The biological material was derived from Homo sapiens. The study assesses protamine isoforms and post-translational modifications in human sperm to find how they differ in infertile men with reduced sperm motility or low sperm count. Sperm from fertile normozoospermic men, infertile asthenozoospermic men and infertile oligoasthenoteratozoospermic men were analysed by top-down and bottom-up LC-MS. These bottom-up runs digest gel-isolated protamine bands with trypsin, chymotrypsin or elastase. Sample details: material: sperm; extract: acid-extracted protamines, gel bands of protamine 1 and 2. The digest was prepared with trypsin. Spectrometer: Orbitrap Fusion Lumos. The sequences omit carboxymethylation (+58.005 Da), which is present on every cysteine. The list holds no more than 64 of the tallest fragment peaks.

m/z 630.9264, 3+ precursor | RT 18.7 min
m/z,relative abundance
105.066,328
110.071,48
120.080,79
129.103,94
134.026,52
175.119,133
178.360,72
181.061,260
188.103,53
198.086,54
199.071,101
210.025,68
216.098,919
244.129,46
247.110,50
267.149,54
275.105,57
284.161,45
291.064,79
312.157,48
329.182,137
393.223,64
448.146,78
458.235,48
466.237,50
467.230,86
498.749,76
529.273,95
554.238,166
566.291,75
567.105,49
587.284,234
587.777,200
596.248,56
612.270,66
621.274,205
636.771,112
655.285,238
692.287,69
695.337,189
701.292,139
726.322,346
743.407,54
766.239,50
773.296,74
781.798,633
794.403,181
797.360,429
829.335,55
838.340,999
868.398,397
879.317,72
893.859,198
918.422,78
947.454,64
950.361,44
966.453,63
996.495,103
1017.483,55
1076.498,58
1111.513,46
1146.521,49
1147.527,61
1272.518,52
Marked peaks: y1+ (175.119), y3+ (393.223), y4+ (554.238), y5+ (655.285), y6+ (726.322), y7+ (797.360), y8+ (868.398), y9+ (996.495), y9++ (498.749), y10+ (1111.513), y11++ (636.771), y12++ (701.292), y13++ (781.798), y14++ (838.340), b2+ (216.098), b3+ (329.182), y12-H2O++ (692.287), y14-H2O++ (829.335), y15-NH3++ (893.859), b2-H2O+ (198.086), b2-NH3+ (199.071), b3-NH3+ (312.157), a2+ (188.103), int. DK (244.129), int. LC-CO (247.110), int. LC (275.105), int. CE (291.064), int. CECD (567.105), imm F (120.080)
Possible sequences:
1. SQLCECDKAAATCFAR (99%)
Mods: only the fixed ones | Theoretical neutral mass: 1889.7594 Da | Matched intensity: 64% | Protein's organism: Homo sapiens | Order not shown by the fragments: S1-Q2, F14-A15